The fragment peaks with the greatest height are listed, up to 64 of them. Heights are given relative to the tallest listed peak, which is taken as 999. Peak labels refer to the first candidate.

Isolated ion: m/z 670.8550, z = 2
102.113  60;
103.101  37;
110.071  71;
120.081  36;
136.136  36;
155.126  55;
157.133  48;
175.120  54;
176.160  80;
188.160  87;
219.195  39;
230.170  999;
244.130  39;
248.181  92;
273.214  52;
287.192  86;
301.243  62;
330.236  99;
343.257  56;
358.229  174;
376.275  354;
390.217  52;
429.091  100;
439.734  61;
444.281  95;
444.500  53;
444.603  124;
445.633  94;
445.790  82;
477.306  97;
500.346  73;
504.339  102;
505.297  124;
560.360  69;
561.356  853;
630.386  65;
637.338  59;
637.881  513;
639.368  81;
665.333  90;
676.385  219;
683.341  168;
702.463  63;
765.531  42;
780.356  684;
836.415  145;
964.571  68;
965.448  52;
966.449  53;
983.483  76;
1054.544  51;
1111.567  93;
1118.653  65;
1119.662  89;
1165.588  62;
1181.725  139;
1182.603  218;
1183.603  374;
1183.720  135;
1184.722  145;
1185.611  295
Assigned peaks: 120.081 is immonium F | 230.170 is cleaved tag | 287.192 is b1 | 330.236 is a2 | 358.229 is b2 | 376.275 is y1 | 477.306 is a3 | 504.339 is y2 | 505.297 is b3 | 561.356 is y3 | 637.338 is a4 | 665.333 is b4 | 676.385 is y4 | 780.356 is b5 | 836.415 is y5 | 966.449 is y6-NH3 | 983.483 is y6
Shortlist:
1. (tmt)-GAFC(cam)N(deam)GQK(tmt)	near certain, 99%
PTMs: a TMT 6/10/11-plex tag on the N-terminus, carbamidomethylation on C4, deamidation on N5 and a TMT 6/10/11-plex tag on K8
Chemical formula: C52[13C]8H95N13[15N]2O17S
Calculated mass: 1339.6960 Da
Intensity explained: 49%
Neutral mass: 1339.695 Da

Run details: Sample source (organism): Rattus norvegicus. Experimental condition: strain: INS-1E; material: cell lysate; medium: Krebs-Ringer bicarbonate HEPES buffer; multiplexed conditions: high glucose 16.7 mM and low glucose 2.5 mM at 5, 30 and 60 min. Proteolytic enzyme: trypsin. The instrument in this experiment was LTQ Orbitrap Elite.